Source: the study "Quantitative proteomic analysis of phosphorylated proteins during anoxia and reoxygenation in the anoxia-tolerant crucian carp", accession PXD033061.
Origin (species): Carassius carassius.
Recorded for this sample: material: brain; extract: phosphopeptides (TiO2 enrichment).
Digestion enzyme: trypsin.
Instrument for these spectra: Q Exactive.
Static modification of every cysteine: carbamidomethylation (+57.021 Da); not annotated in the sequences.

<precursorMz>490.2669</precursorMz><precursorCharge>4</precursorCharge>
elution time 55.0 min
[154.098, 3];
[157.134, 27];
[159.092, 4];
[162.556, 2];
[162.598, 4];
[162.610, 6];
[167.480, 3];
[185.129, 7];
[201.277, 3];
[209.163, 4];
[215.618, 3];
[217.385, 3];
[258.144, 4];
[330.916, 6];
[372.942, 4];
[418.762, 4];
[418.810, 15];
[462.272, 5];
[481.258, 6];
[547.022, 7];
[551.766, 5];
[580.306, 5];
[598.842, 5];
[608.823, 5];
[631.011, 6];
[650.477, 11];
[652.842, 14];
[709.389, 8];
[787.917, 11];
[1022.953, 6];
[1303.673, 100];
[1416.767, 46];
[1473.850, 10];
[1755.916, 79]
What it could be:
#1 ALQASALSAWRGVKENEK: highly likely
PTMs: none
Elemental formula: C85H140N26O27
Backbone bonds with an ion: 5 of 17
Stretches of unproven order: A1-L2, Q3-A4, S5-A6, A9-K18
Marked peaks:
a2: 157.134
imm W: 159.092
b2: 185.129
y2-H2O: 258.144
y10 2+: 608.823
y14 2+: 787.917
y11: 1303.673
y12: 1416.767
y16-H2O: 1755.916